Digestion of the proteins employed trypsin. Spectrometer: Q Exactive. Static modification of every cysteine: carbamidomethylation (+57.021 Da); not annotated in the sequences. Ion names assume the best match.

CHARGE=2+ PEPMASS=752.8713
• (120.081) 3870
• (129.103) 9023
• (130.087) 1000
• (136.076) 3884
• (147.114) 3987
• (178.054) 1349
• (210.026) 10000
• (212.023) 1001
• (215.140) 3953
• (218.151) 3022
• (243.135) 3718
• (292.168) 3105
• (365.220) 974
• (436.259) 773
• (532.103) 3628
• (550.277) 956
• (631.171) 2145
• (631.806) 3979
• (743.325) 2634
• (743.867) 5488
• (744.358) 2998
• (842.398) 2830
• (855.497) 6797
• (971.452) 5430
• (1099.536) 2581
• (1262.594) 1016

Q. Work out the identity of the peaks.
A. 147.114 is y1; 218.151 is y2; 365.220 is y3; 436.259 is y4; 971.452 is y8; 550.277 is y9^2+; 631.806 is y10^2+; 243.135 is b2; 129.103 is y1-H2O; 130.087 is y1-NH3; 215.140 is a2; 743.867 is precursor-H2O^2+; 744.358 is precursor-NH3^2+; 292.168 is YK internal; 120.081 is immonium F; 136.076 is immonium Y

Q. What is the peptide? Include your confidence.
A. ELYKEYNEAFAK
ID confidence: 99%

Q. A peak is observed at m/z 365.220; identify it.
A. m/z 365.220 represents y3, namely the last 3 residues (FAK), charge 1+.

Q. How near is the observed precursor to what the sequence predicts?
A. Error in ppm: +2.3 (calculated m/z 752.8696).